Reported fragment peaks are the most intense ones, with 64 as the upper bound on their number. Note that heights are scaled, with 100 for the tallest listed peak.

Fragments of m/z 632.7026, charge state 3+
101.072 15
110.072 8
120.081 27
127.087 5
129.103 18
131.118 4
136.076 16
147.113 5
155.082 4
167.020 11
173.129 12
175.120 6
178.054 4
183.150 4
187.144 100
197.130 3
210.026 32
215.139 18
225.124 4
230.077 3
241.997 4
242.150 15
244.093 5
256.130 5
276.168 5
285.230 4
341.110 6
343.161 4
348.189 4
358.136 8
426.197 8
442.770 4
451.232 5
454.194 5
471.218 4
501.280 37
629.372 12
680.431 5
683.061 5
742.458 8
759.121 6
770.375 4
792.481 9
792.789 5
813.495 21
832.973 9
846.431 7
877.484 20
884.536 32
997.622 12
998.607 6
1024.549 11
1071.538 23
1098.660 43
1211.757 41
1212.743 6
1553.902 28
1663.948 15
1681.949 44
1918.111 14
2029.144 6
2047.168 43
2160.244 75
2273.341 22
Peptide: TIQDNILTLAALKPQTR
Match probability: 99%
Lower-ranked matches: none close
Modifications: none
Formula: C83H146N24O26
Calculated monoisotopic mass: 1895.0840 Da
Mass error: +1.0 ppm
Bonds covered: 12 of 16
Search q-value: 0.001
Protein match: Hsp20/alpha crystallin superfamily protein (ACA1_209250, L8GZP5)
Observed mass: 1895.086 Da
Assigned peaks: {"a2": 187.144, "y15": 1681.949, "y10": 1098.660, "y11": 1211.757, "y4": 501.280, "y8": 884.536, "y14": 1553.902, "y7": 813.495, "b2": 215.139, "immonium Q": 101.072, "y15-H2O": 1663.948, "IQ internal": 242.150, "y5": 629.372, "y9": 997.622, "y15-NH3++": 832.973, "QDN internal": 358.136, "y6": 742.458, "y1": 175.120, "y2": 276.168, "QD internal": 244.093, "DNI internal": 343.161, "IQDN internal": 471.218, "y8++": 442.770, "b2-H2O": 197.130, "DN internal": 230.077}

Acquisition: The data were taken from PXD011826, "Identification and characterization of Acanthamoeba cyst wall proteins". The sample was obtained from Acanthamoeba castellanii str. Neff. The protease here was trypsin.